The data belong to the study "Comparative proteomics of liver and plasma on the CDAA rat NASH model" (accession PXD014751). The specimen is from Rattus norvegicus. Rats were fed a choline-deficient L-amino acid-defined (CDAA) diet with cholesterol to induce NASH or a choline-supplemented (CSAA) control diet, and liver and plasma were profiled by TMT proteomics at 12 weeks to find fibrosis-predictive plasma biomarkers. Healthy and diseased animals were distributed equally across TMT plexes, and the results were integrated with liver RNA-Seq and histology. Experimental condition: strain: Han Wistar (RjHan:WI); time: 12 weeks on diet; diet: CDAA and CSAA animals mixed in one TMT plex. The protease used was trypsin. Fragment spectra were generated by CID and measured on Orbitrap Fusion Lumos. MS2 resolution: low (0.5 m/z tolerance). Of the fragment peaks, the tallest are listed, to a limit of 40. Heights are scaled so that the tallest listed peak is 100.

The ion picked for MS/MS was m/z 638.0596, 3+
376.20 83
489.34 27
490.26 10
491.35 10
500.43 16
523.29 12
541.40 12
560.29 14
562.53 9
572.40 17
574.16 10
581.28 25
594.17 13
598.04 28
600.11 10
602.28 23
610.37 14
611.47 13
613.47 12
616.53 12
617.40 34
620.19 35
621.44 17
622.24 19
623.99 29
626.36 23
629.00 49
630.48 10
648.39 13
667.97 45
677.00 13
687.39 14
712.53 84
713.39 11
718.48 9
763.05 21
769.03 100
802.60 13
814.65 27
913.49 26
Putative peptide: [TMT6plex]-IM[Oxidation]GIGPVPAITGALK[TMT6plex]
Estimated confidence: very strong, 98%
Modified residues: a TMT 6/10/11-plex tag on the N-terminus, oxidation on M2 and a TMT 6/10/11-plex tag on K15
Error: -3.3 ppm
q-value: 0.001
From protein: 3-ketoacyl-CoA thiolase, mitochondrial (Acaa2, P13437)
Protein positions: 291-305
Species: Rattus norvegicus
Peptide ends: one end was not made by the enzyme
Peaks accounted for: y1 376.20, y2 489.34, y8^2 500.43, y3 560.29, b10^2 598.04, y4 617.40, b11^2 648.39, b12-H2O^2 667.97, b12^2 677.00, b13^2 712.53, y5 718.48, b14^2 769.03, b7 913.49